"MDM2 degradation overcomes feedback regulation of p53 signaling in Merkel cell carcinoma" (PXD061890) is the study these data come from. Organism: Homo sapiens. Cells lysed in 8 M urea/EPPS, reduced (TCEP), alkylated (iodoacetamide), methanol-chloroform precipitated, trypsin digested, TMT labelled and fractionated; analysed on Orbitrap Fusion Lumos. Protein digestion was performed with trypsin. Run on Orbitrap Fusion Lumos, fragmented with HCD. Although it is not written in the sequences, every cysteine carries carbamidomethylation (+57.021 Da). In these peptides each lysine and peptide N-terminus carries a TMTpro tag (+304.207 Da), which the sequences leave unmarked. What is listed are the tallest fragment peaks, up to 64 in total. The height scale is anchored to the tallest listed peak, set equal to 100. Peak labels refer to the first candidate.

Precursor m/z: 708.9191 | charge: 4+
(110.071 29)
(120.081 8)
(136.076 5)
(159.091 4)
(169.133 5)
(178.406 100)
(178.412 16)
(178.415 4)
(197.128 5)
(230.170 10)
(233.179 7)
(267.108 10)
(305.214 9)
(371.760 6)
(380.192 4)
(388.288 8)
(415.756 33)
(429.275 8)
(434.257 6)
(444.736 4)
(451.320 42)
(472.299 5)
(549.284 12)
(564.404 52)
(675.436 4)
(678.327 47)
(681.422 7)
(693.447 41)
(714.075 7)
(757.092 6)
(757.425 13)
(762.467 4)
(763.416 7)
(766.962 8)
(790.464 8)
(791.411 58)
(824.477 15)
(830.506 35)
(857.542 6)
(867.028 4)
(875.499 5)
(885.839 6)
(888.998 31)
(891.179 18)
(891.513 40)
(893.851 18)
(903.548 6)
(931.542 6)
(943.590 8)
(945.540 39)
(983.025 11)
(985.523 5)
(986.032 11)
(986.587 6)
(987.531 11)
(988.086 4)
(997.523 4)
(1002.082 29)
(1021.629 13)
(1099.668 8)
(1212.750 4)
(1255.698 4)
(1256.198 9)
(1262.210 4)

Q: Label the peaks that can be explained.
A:
* 110.071 = immonium H
* 169.133 = internal-PV-CO
* 197.128 = internal-PV
* 267.108 = internal-HE
* 305.214 = cleaved tag
* 380.192 = internal-IHE
* 415.756 = y4++
* 434.257 = b1
* 451.320 = y1
* 472.299 = y5++
* 549.284 = b2
* 564.404 = y2
* 675.436 = y3-H2O
* 678.327 = b3
* 681.422 = y12+++
* 693.447 = y3
* 714.075 = b13+++
* 757.092 = b14+++
* 757.425 = b14+++ isotope
* 763.416 = a4
* 766.962 = b8++
* 790.464 = internal-LKDE
* 791.411 = b4
* 824.477 = b9++
* 830.506 = y4
* 857.542 = internal-PVLKD
* 867.028 = y9++
* 888.998 = b10++
* 943.590 = y5
* 945.540 = b11++
* 986.587 = internal-PVLKDE
* 987.531 = b6
* 1002.082 = b12++
* 1021.629 = y12++

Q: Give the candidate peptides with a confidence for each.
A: EDEIPVLKDELIHELK (confidence 0.99)

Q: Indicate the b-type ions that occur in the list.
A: b1, b2, b3, b4, b6, b8, b9, b10, b11, b12, b13 and b14.